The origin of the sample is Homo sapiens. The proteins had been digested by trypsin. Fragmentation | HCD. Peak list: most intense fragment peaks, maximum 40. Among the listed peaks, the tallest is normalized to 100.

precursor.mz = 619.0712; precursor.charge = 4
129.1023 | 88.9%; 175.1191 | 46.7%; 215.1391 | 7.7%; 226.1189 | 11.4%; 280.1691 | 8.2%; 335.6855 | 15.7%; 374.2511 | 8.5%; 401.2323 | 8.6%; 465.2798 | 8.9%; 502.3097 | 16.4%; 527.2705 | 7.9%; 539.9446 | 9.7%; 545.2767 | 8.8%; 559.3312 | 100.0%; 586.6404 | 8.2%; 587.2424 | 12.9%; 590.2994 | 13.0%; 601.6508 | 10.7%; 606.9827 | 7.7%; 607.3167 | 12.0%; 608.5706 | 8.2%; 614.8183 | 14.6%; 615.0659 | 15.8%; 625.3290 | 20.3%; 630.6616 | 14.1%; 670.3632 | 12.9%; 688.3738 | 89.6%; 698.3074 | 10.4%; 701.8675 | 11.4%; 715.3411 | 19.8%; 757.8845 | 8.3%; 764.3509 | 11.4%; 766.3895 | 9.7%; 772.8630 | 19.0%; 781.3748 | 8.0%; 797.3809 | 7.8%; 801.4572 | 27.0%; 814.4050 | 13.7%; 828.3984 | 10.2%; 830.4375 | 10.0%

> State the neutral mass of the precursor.
Neutral mass: 2472.256 Da; formula: (m/z − 1.00728) × 4.

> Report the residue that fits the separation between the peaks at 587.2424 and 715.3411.
The gap amounts to 128.0987; the matching residue is lysine (K) at residue mass 128.0950.

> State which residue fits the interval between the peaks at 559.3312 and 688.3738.
They sit 129.0426 apart, and that matches glutamate (E) (residue mass 129.0426).

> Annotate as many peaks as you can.
- 559.3312: y6
- 688.3738: y7
- 175.1191: y1
- 801.4572: y8
- 715.3411: b5
- 772.8630: b12++
- 502.3097: y5
- 615.0659: p-NH3++++ 13C
- 335.6855: y7-H2O++
- 614.8183: p-NH3++++
- 814.4050: b6
- 587.2424: b4
- 670.3632: y7-H2O
- 701.8675: y13++
- 764.3509: b12-NH3++
- 698.3074: b5-NH3
- 828.3984: b13-NH3++
- 830.4375: y15++
- 766.3895: y14++
- 465.2798: y9++
- 401.2323: y8++
- 374.2511: y3
- 280.1691: y6++
- 527.2705: b8-H2O++
- 797.3809: b6-NH3

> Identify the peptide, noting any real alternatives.
[Carbamyl]-EREEKVKETQEDKLEGGAAKR (prob. 99%)

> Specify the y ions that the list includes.
y1, y3, y5, y6, y7, y8, y9, y13, y14 and y15.